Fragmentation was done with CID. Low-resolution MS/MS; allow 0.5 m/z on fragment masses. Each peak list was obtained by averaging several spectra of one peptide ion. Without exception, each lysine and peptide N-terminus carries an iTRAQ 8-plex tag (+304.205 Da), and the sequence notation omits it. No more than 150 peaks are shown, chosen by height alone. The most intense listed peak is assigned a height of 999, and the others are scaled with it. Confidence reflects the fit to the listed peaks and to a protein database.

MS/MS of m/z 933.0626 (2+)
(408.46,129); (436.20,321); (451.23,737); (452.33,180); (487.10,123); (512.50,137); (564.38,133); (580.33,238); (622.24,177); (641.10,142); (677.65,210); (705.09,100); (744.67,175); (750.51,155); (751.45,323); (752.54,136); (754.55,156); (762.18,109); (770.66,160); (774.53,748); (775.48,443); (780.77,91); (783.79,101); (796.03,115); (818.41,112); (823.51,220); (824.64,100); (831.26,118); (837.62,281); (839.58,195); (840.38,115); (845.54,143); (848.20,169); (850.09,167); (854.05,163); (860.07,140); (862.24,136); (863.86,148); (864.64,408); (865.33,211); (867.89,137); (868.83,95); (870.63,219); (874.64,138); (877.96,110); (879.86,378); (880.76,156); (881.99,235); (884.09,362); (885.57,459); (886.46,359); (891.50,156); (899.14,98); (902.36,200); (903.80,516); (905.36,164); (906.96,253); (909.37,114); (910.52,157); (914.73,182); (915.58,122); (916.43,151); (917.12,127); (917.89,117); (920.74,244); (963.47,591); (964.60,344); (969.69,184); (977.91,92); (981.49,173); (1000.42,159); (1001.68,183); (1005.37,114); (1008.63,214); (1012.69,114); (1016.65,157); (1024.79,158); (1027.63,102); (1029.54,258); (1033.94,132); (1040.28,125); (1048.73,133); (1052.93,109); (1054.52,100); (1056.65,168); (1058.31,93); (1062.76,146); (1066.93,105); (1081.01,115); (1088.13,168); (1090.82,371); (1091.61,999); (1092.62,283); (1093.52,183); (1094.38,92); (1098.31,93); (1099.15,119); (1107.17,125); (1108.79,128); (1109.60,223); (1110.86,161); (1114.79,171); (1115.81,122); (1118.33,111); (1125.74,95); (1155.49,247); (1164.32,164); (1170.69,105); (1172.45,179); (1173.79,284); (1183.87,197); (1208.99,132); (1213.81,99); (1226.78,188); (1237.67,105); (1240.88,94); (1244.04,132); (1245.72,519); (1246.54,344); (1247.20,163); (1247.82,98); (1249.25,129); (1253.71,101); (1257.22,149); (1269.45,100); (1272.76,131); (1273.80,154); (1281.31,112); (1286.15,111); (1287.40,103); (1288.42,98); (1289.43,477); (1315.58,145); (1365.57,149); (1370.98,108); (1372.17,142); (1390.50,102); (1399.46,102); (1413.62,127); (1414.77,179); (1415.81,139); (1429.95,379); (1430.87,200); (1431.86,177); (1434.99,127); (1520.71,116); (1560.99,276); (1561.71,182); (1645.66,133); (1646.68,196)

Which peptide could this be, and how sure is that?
{"MWELVQPLLK": 0.99}

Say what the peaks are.
m/z 436.20: b1
m/z 451.23: y1
m/z 452.33: y1 13C
m/z 564.38: y2
m/z 622.24: b2
m/z 677.65: y3
m/z 751.45: b3
m/z 752.54: b3 13C
m/z 774.53: y4
m/z 775.48: y4 13C
m/z 864.64: b4
m/z 963.47: b5
m/z 964.60: b5 13C
m/z 1001.68: y6
m/z 1091.61: b6
m/z 1092.62: b6 13C
m/z 1114.79: y7
m/z 1115.81: y7 13C
m/z 1170.69: b7-H2O
m/z 1414.77: b9
m/z 1415.81: b9 13C
m/z 1429.95: y9
m/z 1430.87: y9 13C

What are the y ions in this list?
y1, y2, y3, y4, y6, y7 and y9.